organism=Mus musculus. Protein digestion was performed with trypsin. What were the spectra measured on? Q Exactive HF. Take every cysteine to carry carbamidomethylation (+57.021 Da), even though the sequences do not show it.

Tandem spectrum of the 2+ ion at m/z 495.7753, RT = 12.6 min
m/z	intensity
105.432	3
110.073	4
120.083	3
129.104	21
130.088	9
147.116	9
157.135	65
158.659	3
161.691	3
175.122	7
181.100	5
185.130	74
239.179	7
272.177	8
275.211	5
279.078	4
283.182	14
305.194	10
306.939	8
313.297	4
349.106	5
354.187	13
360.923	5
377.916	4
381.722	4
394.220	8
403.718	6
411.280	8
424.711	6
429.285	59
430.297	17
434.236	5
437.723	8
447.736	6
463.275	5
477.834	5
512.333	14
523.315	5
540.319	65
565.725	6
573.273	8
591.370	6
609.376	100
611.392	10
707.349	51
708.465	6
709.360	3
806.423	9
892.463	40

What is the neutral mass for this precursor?
989.536 Da, calculated as (m/z − 1.00728) × 2.

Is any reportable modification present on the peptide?
Yes, namely phosphorylation on T5.

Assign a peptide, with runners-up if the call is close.
1) ALVPT[+79.9663]PGKK - 99%

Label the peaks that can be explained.
- 129.104: y1-18
- 130.088: y1-17
- 147.116: y1
- 157.135: a2
- 185.130: b2
- 275.211: y2
- 279.078: int PT[+79.9663]
- 305.194: y6-98^2
- 354.187: y6^2
- 403.718: y7^2
- 429.285: y4
- 512.333: y5-98
- 609.376: y6-98
- 707.349: y6
- 806.423: y7

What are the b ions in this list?
b2.